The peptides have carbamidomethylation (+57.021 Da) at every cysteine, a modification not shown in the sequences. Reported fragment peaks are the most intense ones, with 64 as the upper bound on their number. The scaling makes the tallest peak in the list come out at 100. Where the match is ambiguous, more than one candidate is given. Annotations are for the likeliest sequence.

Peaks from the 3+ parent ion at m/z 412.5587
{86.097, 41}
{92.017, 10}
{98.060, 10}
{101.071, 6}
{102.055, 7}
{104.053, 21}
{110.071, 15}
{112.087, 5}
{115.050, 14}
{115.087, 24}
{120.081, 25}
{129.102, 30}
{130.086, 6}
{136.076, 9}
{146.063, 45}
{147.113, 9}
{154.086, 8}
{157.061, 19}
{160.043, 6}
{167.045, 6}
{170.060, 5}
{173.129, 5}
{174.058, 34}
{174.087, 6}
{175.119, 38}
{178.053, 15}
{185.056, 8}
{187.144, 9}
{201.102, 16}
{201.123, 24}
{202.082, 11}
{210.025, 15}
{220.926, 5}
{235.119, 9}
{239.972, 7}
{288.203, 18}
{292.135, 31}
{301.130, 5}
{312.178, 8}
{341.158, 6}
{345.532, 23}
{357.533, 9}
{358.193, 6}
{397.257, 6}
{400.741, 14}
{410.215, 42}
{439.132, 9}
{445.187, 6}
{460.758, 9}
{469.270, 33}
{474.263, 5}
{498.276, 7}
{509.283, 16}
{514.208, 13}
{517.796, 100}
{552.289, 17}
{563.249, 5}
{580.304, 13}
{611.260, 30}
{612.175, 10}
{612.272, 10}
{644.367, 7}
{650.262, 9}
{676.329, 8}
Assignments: 175.119 -> y1; 288.203 -> y2; 644.367 -> y5; 400.741 -> y6²⁺; 469.270 -> y7²⁺; 517.796 -> y8²⁺; 345.532 -> y8³⁺; 202.082 -> b2; 460.758 -> y7-NH3²⁺; 509.283 -> y8-NH3²⁺; 185.056 -> b2-NH3; 174.087 -> a2; 86.097 -> Imm-L/I; 102.055 -> Imm-E; 110.071 -> Imm-H; 112.087 -> Imm-R-NH3
Candidate peptides:
- SNPHRENLLR - 99%
Calculated monoisotopic mass: 1234.6531 Da
Error: +1.0 ppm
Intensity explained: 35%
Bond coverage: 6 of 9
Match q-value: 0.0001
From protein: RalA-binding protein 1 (Rlip, Q9VDG2)
Location: 515-524
Neutral mass: 1234.654 Da

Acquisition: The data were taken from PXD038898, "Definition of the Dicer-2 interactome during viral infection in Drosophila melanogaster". This one is from Drosophila melanogaster. The study maps in vivo protein partners of Dicer-2 in adult fruit flies by anti-GFP immunoprecipitation and mass spectrometry. Dicer-2 null flies complemented with wild-type, helicase-mutant or RNase III-mutant GFP::Dicer-2 were compared with control lines (wild-type and GFP-expressing) after mock (TRIS) or Drosophila C virus injection, in triplicate. Cleaved with trypsin. MS/MS acquired on Q Exactive.